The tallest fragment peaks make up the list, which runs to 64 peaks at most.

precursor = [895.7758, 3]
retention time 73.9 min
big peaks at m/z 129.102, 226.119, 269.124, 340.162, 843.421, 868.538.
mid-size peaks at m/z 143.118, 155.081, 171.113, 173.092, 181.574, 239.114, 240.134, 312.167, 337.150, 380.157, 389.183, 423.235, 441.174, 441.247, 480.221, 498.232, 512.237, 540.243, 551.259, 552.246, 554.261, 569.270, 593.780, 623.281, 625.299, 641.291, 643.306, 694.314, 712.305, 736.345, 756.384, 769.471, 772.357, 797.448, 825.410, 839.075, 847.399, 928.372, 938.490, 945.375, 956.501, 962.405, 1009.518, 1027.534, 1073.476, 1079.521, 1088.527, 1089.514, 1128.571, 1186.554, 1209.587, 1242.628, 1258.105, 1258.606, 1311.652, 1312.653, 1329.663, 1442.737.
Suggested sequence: VAPGNAGTAC[+57.0215]SEKISNTAISISDHTAL
ID confidence: very high
Matched intensity: 56%; Bonds covered: 13 of 26; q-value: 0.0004; Measured neutral mass: 2684.306 Da; Stretches of unproven order: V1-A2, G4-A6, G7-K13, S22-D23, H24-L27
Ions assigned: 143.118 a2, 171.113 b2, 226.119 APG internal, 269.124 PGN internal, 340.162 APGN internal, 423.235 y4-18, 441.174 SDHT internal, 441.247 y4, 498.232 PGNAGT internal, 625.299 y6-18, 643.306 y6, 756.384 y7, 825.410 y8-18, 839.075 y25^3, 843.421 y8, 938.490 y9-18, 956.501 y9, 1009.518 y10-18, 1027.534 y10, 1079.521 y21-18^2, 1088.527 y21^2, 1128.571 y11, 1209.587 y24^2, 1242.628 y12, 1258.105 y25^2, 1258.606 y25^2 M+1, 1311.652 y13-18, 1312.653 y13-17, 1329.663 y13, 1442.737 y14

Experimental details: The material is from Homo sapiens. The protease here was chymotrypsin. Fragmentation was carried out by HCD, with Orbitrap Eclipse as the instrument.